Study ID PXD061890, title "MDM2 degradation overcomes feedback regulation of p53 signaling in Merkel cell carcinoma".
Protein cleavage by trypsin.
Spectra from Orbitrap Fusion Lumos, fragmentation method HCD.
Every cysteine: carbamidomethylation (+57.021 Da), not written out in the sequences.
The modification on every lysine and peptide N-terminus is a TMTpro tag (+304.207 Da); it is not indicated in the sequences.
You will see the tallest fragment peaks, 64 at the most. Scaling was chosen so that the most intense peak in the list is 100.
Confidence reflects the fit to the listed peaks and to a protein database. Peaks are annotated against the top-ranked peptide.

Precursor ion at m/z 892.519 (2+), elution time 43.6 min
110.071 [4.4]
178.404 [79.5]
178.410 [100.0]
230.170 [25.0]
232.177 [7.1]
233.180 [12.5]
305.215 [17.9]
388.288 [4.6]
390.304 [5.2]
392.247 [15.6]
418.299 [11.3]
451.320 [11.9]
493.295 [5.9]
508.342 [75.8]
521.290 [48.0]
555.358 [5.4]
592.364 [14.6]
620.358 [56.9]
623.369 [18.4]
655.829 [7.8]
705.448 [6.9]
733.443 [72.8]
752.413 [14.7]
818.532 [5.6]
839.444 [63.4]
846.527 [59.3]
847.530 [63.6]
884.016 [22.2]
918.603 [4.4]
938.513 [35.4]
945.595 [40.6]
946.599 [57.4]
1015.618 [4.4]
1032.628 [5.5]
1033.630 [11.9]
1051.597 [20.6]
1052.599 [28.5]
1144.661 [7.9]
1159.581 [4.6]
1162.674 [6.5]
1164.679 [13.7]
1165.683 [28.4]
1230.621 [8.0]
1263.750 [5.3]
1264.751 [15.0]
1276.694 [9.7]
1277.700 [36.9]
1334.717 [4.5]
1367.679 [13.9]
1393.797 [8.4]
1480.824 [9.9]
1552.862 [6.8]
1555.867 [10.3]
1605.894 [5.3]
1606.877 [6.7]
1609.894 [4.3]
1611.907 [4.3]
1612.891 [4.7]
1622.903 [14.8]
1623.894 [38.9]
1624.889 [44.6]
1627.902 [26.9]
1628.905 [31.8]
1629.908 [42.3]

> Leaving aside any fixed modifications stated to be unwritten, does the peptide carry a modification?
No.

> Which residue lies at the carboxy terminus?
The residue is lysine (K).

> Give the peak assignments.
y1 451.320; y2 508.342; y3 623.369; y4 752.413; y5 839.444; y6 938.513; y7 1051.597; y8 1164.679; y9 1263.750; b1 392.247; b2 521.290; b3 620.358; b4 733.443; b5 846.527; b6 945.595; b7 1032.628; b9 1276.694; a2 493.295; a3 592.364; a4 705.448; a5 818.532; cleaved tag 305.215; b5 isotope 847.530

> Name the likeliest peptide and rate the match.
SEVLLVSEDGK
Conf.: 0.99

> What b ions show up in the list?
b1, b2, b3, b4, b5, b6, b7 and b9.

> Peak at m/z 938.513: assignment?
That's y6 at m/z 938.513, in other words the last 6 residues (VSEDGK), charge 1+.

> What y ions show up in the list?
y1, y2, y3, y4, y5, y6, y7, y8 and y9.

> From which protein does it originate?
N-acetyl-D-glucosamine kinase (NAGK, Q9UJ70), residues 15 to 25.